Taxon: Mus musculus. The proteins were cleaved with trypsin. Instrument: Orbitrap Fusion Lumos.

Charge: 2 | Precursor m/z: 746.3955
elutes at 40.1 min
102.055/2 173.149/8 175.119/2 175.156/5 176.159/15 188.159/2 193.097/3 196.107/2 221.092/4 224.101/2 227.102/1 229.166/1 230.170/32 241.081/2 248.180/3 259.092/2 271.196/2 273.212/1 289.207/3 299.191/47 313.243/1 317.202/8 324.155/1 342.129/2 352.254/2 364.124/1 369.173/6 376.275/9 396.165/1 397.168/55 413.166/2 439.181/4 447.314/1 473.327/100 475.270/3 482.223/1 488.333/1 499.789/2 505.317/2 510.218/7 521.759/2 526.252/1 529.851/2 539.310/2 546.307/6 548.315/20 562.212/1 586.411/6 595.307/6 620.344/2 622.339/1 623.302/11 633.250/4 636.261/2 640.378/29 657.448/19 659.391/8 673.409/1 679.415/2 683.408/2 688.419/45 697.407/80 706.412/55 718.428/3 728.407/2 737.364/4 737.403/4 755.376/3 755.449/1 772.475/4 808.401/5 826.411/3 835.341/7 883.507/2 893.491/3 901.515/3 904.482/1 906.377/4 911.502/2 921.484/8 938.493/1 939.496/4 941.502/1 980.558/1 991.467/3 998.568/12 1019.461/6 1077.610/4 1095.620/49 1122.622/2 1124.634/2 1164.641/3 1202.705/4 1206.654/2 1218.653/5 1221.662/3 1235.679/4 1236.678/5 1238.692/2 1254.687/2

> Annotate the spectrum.
102.06 → Imm-E
227.10 → PE internal
230.17 → tag ion
324.16 → PPE internal
342.13 → PED internal
369.17 → a1
376.28 → y1
397.17 → b1
413.17 → PEDA internal
439.18 → PPED internal
473.33 → y2
499.79 → y7^2
510.22 → PPEDA internal
526.25 → PEDAI internal
539.31 → y8-H2O^2
548.32 → y8^2
586.41 → y3
622.34 → b4-H3PO4
623.30 → PPEDAI internal
657.45 → y4
697.41 → precursor-H3PO4^2
737.36 → b5-H3PO4
755.45 → y5-NH3
772.48 → y5
808.40 → b6-H3PO4
835.34 → b5
883.51 → y6-H2O
901.52 → y6
906.38 → b6
921.48 → b7-H3PO4
980.56 → y7-H2O
991.47 → a7
998.57 → y7
1019.46 → b7
1077.61 → y8-H2O
1095.62 → y8

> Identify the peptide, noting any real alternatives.
(tmt)-S(ph)PPEDAIPK(tmt) 99%

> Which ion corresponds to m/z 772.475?
Peak m/z 772.475 -> y5: the last 5 residues (DAIPK), charge 1+.

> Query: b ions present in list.
b1, b5, b6 and b7.

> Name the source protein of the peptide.
Regulator of chromosome condensation (Rcc1, Q8VE37), residues 11 to 19.

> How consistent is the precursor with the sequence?
The mass error is -1.5 ppm, as the calculated m/z is 746.3967.